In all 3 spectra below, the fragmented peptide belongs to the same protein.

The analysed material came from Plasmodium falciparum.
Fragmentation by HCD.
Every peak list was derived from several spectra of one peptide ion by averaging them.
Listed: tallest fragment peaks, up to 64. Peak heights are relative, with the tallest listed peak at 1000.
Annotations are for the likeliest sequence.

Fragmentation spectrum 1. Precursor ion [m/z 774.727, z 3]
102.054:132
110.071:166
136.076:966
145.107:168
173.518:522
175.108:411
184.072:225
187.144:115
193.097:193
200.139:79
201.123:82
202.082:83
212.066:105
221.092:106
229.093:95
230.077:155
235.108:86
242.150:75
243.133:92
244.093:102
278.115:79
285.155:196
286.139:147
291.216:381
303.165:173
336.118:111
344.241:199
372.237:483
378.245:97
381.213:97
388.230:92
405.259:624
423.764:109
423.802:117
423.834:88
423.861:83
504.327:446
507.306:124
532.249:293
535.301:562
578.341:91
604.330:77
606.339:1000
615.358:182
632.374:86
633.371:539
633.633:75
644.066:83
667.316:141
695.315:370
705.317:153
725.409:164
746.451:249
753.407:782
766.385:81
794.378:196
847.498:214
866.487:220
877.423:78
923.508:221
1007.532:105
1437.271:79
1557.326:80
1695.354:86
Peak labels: y1 +K(itraq4) 291.216, y2 +N 405.259, y3 +V 504.327, y4 +E 633.371, y5 +I 746.451, y6 +T 847.498, y7 +C(cam) 1007.532, b3 +(itraq4)-GGI 372.237, b4 +Y 535.301, b5 +A 606.339, b6 +F 753.407, b7 +L 866.487, b8 +G 923.508, y2-NH3 388.230, y4-H2O 615.358, a3 344.241, a4 507.306, a5 578.341, a6 725.409, internal GY-CO 193.097, internal DN-CO 202.082, internal GY 221.092, internal DN 230.077, internal YA 235.108, internal IE 243.133, internal GYD 336.118, Imm-E 102.054, Imm-Y 136.076, cleaved tag 145.107
Shortlist: {"(itraq4)-GGIYAFLGYDNC(cam)TIEVNK(itraq4)": "very high, 99%"}

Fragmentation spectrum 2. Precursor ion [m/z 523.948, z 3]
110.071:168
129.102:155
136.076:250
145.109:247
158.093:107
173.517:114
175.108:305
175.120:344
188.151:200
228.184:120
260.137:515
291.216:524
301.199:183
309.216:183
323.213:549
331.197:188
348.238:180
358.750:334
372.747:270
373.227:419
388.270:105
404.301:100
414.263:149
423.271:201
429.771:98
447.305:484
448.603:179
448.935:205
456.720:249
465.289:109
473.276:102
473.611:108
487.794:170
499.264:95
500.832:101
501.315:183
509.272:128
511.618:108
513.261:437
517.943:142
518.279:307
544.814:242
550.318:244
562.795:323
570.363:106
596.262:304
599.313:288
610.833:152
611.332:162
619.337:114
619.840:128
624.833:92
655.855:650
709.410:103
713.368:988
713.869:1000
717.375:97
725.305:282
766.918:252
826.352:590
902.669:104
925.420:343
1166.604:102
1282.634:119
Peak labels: y1 +R 175.120, y4 +NC(cam)F 596.262, y5 +E 725.305, y6 +T 826.352, y7 +V 925.420, y8²⁺ +K(itraq4) 599.313, y9²⁺ +I 655.855, b1 +(itraq4)-D 260.137, b3²⁺ +IK(itraq4) 323.213, b4²⁺ +V 372.747, b5²⁺ +T 423.271, b6²⁺ +E 487.794, b7²⁺ +N 544.814, b8²⁺ +C(cam) 624.833, y1-NH3 158.093, b5-H2O²⁺ 414.263, p-H2O³⁺ 517.943, cleaved tag 145.109
Shortlist: {"(itraq4)-DIK(itraq4)VTENC(cam)FR": "very high, 99%"}

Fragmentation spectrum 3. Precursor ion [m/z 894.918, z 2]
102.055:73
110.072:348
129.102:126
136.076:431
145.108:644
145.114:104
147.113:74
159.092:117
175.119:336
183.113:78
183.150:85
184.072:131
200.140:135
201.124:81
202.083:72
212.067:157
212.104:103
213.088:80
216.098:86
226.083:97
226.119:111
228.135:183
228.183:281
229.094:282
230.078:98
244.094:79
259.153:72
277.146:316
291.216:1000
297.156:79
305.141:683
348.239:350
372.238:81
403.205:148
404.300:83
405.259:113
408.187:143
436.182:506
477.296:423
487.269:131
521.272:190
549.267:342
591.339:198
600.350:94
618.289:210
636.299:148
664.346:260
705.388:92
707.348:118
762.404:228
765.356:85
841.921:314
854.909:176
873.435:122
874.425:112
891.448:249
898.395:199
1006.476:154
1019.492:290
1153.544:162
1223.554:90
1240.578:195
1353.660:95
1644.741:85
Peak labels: y1 +K(itraq4) 291.216, y2 +W 477.296, y3 +N 591.339, y4 +N 705.388, y5 +G 762.404, y6 +E 891.448, y7 +D 1006.476, y8 +F 1153.544, y9 +S 1240.578, y10 +L 1353.660, b1 +(itraq4)-C(cam) 305.141, b2 +M 436.182, b3 +L 549.267, b4 +S 636.299, b6 +FD 898.395, y6-H2O 873.435, y6-NH3 874.425, y9-NH3 1223.554, b4-H2O 618.289, b5-H2O 765.356, a1 277.146, a2 408.187, a3 521.272, internal LS-H2O 183.113, internal LS 201.124, internal NN 229.094, Imm-E 102.055, Imm-W 159.092, cleaved tag 145.108
Shortlist: {"(itraq4)-C(cam)MLSFDEGNNWK(itraq4)": "very high, 99%"}

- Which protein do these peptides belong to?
  Merozoite surface protein P92 (PF92, Q8ID66).

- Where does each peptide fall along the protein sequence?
  GGIYAFLGYDNCTIEVNK (55-72), CMLSFDEGNNWK (191-202), DIKVTENCFR (408-417).

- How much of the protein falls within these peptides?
  Residue count: 40 covered of 796 total (5%).